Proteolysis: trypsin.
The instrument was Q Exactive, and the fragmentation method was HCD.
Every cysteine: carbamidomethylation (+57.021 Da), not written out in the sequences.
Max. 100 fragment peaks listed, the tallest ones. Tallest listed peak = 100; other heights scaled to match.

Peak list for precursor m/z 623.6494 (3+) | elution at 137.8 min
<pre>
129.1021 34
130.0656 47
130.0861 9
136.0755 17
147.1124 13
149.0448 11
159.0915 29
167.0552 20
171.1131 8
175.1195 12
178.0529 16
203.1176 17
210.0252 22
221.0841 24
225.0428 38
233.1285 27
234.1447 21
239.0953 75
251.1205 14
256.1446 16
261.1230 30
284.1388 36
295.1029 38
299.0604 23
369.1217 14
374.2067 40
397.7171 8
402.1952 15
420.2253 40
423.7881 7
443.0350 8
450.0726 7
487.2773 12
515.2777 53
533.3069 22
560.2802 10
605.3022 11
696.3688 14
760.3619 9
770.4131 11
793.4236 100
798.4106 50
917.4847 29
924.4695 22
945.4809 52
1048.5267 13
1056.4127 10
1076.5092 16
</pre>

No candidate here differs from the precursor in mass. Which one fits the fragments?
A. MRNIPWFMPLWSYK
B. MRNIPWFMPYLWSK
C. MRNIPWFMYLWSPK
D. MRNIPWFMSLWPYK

The answer is B.

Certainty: near certain
Annotation:
y1-H2O+: 129.1021
y1-NH3+: 130.0861
imm(Y): 136.0755
y1+: 147.1124
imm(W): 159.0915
PY-CO internal: 233.1285
y2+: 234.1447
PW-CO internal: 256.1446
PY internal: 261.1230
PW internal: 284.1388
PYL internal: 374.2067
b3+: 402.1952
y3+: 420.2253
b4+: 515.2777
y4+: 533.3069
y5+: 696.3688
a6+: 770.4131
y6+: 793.4236
b6+: 798.4106
a7+: 917.4847
y7+: 924.4695
b7+: 945.4809
a8+: 1048.5267
b8+: 1076.5092